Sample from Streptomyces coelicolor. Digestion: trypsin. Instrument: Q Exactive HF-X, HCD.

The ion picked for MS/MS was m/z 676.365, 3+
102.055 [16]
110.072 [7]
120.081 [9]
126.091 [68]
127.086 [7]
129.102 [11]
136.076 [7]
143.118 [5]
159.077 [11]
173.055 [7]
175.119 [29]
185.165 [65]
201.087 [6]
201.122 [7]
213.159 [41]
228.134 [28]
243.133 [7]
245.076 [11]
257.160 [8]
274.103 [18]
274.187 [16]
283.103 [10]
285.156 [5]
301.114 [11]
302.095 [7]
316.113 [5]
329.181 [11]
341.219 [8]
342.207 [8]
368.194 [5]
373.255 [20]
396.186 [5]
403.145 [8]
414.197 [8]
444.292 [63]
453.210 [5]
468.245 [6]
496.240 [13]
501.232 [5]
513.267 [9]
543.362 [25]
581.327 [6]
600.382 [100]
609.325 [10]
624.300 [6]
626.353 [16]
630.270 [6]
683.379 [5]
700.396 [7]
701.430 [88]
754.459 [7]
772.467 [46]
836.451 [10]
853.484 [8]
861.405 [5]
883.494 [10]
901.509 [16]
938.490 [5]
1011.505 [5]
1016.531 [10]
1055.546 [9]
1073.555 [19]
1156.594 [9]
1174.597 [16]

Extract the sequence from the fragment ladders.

Taking the precursor at m/z 676.365 with its charge of 3+, we get a neutral mass of 2026.073 Da.

The y-ion series, read from the C-terminus, with a start of 19.018 (water plus a proton):
y1 175.119: +156.101 = R
y2 274.187: +99.068 = V
y3 373.255: +99.068 = V
y4 444.292: +71.037 = A
y5 543.362: +99.070 = V
y6 600.382: +57.020 = G
y7 701.430: +101.048 = T
y8 772.467: +71.037 = A
y9 901.509: +129.042 = E
y10 1016.531: +115.022 = D
y11 1073.555: +57.024 = G
y12 1174.597: +101.042 = T
From the final y ion to the full peptide (MH+): 852.48 = an unassigned stretch

Take a proton (1.007) as the start and read the b series from the N-terminus:
b2 213.159: +212.152 = a gap that could be L/I + V
b? 513.267: +300.108 = a gap that could be H + Y, or N + W
b? 626.353: +113.086 = L/I
b? 683.379: +57.026 = G
b? 853.484: +170.105 = a gap that could be A + V, or G + L/I

These steps get as far as (212.152 Da)(300.108 Da)LG(170.105 Da)TGDEATGVAVVR, leaving the gaps open. Any L could be I.

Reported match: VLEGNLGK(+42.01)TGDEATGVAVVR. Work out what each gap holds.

- VL: calculated 212.152, observed 212.152
- EGN: calculated 300.107, observed 300.108
- K(+42.01): calculated 170.106, observed 170.105
Whole peptide: calculated 2026.069 Da, measured 2026.073.

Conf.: 0.99
Annotated peaks:
imm E	102.055
imm K(ac)-NH3	126.091
imm K(ac)	143.118
internal-TG	159.077
internal-GD	173.055
y1+	175.119
a2+	185.165
internal-EA	201.087
b2+	213.159
internal-NL	228.134
internal-LE	243.133
internal-DE	245.076
y2-NH3+	257.160
internal-TGD	274.103
y2+	274.187
internal-EGN-H2O	283.103
internal-GNL	285.156
internal-EGN	301.114
internal-GDE	302.095
internal-DEA	316.113
internal-GK(+42.01)T	329.181
internal-LGK(+42.01)	341.219
y3+	373.255
internal-TGDE	403.145
internal-LEGN	414.197
y4+	444.292
b5-NH3+	496.240
b5+	513.267
y5+	543.362
y6+	600.382
b6-NH3+	609.325
b6+	626.353
b7+	683.379
y7+	701.430
y8-H2O+	754.459
y8+	772.467
b8-NH3+	836.451
b8+	853.484
y9-H2O+	883.494
y9+	901.509
y10+	1016.531
y11-H2O+	1055.546
y11+	1073.555
y12-H2O+	1156.594
y12+	1174.597